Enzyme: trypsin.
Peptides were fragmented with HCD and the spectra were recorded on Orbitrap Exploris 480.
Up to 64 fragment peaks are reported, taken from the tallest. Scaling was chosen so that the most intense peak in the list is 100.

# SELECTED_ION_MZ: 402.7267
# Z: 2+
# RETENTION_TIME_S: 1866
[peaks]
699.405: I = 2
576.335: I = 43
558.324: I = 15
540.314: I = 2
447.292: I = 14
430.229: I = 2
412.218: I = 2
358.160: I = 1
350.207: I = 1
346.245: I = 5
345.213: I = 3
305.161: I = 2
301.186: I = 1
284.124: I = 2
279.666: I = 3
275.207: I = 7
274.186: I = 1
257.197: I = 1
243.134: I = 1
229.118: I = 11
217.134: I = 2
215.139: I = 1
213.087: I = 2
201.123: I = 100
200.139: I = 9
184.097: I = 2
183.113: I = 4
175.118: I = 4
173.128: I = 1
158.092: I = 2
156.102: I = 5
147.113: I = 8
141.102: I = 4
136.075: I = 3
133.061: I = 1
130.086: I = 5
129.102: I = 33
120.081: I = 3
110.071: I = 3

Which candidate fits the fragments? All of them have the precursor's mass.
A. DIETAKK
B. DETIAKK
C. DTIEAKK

A fits best. Matched fragment ions of the b and y series: 8 for A, 4 for B and 4 for C.

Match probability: 0.99
Matched peaks: [(129.102, "y1-H2O+"), (130.086, "y1-NH3+"), (147.113, "y1+"), (200.139, "internal-AK"), (201.123, "a2+"), (215.139, "internal-IE-CO"), (229.118, "b2+"), (243.134, "internal-IE"), (257.197, "y2-H2O+"), (275.207, "y2+"), (279.666, "y5-H2O++"), (301.186, "internal-TAK"), (345.213, "y6++"), (346.245, "y3+"), (358.160, "b3+"), (430.229, "internal-ETAK"), (447.292, "y4+"), (558.324, "y5-H2O+"), (576.335, "y5+")]